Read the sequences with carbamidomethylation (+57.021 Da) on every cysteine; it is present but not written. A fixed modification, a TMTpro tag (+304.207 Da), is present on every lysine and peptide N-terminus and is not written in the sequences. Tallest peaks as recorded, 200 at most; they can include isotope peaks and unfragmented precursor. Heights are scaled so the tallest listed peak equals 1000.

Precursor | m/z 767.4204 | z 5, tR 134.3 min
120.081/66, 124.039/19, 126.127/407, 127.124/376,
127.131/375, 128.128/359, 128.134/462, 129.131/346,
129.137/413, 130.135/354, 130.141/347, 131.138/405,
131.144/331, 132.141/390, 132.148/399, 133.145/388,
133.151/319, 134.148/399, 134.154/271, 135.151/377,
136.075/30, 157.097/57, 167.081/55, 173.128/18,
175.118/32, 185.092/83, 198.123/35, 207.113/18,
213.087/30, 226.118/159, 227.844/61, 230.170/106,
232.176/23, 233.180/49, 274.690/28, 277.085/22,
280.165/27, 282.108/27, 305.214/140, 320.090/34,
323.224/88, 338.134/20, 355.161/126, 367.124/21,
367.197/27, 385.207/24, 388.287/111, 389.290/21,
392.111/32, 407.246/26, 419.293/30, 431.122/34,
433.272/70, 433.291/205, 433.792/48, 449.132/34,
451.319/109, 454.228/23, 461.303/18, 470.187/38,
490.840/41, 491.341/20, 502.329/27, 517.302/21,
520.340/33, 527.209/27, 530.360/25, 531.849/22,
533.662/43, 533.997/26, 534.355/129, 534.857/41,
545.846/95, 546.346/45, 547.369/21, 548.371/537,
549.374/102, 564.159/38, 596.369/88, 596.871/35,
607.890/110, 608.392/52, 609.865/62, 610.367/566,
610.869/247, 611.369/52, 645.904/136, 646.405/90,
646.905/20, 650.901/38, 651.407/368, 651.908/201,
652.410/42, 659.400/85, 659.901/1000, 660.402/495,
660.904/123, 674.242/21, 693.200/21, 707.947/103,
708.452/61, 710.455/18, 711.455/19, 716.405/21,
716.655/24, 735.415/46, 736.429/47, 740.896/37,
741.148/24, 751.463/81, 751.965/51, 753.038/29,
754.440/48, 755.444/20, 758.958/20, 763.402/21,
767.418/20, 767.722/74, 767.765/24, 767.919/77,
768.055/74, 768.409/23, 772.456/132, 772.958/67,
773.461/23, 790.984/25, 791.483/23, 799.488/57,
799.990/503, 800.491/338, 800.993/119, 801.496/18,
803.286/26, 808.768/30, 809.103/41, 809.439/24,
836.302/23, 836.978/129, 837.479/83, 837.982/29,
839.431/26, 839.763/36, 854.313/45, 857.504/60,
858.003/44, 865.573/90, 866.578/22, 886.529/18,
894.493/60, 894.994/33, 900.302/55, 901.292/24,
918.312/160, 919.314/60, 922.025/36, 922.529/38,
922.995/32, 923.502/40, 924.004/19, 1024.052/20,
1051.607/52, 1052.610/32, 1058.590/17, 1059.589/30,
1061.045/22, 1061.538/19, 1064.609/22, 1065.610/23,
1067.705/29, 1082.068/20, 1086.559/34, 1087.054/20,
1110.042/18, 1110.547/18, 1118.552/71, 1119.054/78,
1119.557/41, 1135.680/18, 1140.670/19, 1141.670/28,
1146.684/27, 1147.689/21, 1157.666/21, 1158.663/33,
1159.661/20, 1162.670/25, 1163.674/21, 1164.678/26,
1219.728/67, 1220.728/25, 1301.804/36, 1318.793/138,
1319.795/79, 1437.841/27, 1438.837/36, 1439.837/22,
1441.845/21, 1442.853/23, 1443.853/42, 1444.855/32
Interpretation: QKPQEVPQENGM[+15.9949]EDPSISFSKPK
Assignment confidence: 0.99
Modifications: oxidation on M12
Precursor mass error: -4.4 ppm
Bonds covered: 19 of 22
Protein match: Nucleolar protein 56 (NOP56, O00567)
Residues: 485-507
Marked peaks:
F immonium 120.081
reporter ion 126.127
reporter ion 127.124
reporter ion 127.131
reporter ion 128.128
reporter ion 128.134
reporter ion 129.131
reporter ion 129.137
reporter ion 130.135
reporter ion 130.141
reporter ion 131.138
reporter ion 131.144
reporter ion 132.141
reporter ion 132.148
reporter ion 133.145
reporter ion 133.151
reporter ion 134.148
reporter ion 134.154
reporter ion 135.151
internal PS-CO 157.097
internal PS-H2O 167.081
internal PS 185.092
internal PQ-CO 198.123
internal DP 213.087
internal PQ 226.118
y2++ 274.690
internal M[+15.9949]E 277.085
intact tag 305.214
internal PQE 355.161
internal PSIS 385.207
internal M[+15.9949]ED 392.111
b1 433.272
b2++ 433.291
b2++ M+1 433.792
internal GM[+15.9949]ED 449.132
y1 451.319
internal PQEV 454.228
y3++ 490.840
y3++ M+1 491.341
internal SK-H2O 502.329
internal SK 520.340
y2-H2O 530.360
y9+++ 533.662
y9+++ M+1 533.997
y4++ 534.355
y4++ M+1 534.857
b4++ 545.846
b4++ M+1 546.346
y2 548.371
y2 M+1 549.374
y5++ 607.890
y5++ M+1 608.392
b5++ 610.367
b5++ M+1 610.869
b5++ M+2 611.369
b6-H2O++ 650.901
y6++ 651.407
y6++ M+1 651.908
y6++ M+2 652.410
b6++ 659.901
b6++ M+1 660.402
b6++ M+2 660.904
y7++ 707.947
y7++ M+1 708.452
y8++ 751.463
y8++ M+1 751.965
internal SFSK 754.440
internal SFSK M+1 755.444
precursor^5 767.418
b8++ 772.456
b8++ M+1 772.958
b8++ M+2 773.461
y9-H2O++ 790.984
y9-H2O++ M+1 791.483
y9++ 799.990
y9++ M+1 800.491
y9++ M+2 800.993
y9++ M+3 801.496
b9++ 836.978
b9++ M+1 837.479
b9++ M+2 837.982
y10++ 857.504
y10++ M+1 858.003
b2 865.573
b2 M+1 866.578
y11++ 922.025
y11++ M+1 922.529
y13++ 1024.052
y4 1067.705
b5 1219.728
b5 M+1 1220.728
y6 1301.804
b6 1318.793
b6 M+1 1319.795

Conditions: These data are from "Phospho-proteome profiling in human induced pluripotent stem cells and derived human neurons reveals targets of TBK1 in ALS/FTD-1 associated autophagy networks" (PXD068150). The sample is from Homo sapiens. The sample: method: TMTpro 18-plex, Orbitrap HCD MS2. The sample was digested using trypsin. Note that fragmentation was by HCD.